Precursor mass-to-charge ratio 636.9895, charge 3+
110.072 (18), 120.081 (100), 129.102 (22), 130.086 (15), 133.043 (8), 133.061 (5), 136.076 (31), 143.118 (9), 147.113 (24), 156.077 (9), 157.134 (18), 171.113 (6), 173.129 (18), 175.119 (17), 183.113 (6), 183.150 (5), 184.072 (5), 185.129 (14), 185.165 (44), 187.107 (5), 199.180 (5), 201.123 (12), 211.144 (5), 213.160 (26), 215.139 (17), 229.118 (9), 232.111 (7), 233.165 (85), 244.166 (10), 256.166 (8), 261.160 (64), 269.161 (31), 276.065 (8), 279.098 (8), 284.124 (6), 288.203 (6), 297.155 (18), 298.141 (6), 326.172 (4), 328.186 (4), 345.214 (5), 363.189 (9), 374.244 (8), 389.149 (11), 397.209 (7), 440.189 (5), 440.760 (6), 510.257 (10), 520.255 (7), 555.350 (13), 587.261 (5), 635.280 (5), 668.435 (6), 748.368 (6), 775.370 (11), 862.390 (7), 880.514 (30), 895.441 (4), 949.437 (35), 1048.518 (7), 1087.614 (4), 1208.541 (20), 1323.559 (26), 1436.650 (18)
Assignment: LFLVLDC[+57.0215]VSSHQFSEK (prob. 99%)
Modifications: carbamidomethylation on C7 | Chemical formula: C86H133N21O26S | Monoisotopic mass: 1907.9451 Da | Precursor mass error: +0.8 ppm | Explained intensity: 62% | Bond coverage: 11 of 15 | Observed mass: 1907.947 Da | Residues the ladder does not order: L1-F2, H11-Q12, S14-E15
Fragment ions:
y1 147.113
y3 363.189
y4 510.257
y6 775.370
y8 949.437
y9 1048.518
y10 1208.541
y11 1323.559
y12 1436.650
b2 261.160
b3 374.244
y1-H2O 129.102
y1-NH3 130.086
a2 233.165
int. LV-CO 185.165
int. VS 187.107
int. LD-CO 201.123
int. LV 213.160
int. LD 229.118
int. DC[+57.0215] 276.065
int. VLD 328.186
int. LDC[+57.0215] 389.149
int. SSHQ 440.189
imm H 110.072
imm F 120.081
imm C(cam) 133.043

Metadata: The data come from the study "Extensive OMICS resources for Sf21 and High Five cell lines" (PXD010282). Organisms in this study: Spodoptera frugiperda and Trichoplusia ni. Sample conditions: strain: Sf21; material: cells; extract: tryptic peptides, high pH reversed-phase prefractionated; method: MaxQuant Andromeda peak list, HCD FTMS. The peptides come from proteins digested with trypsin. Peaks come from MaxQuant's processed lists, in which most multiply charged fragments are given as 1+.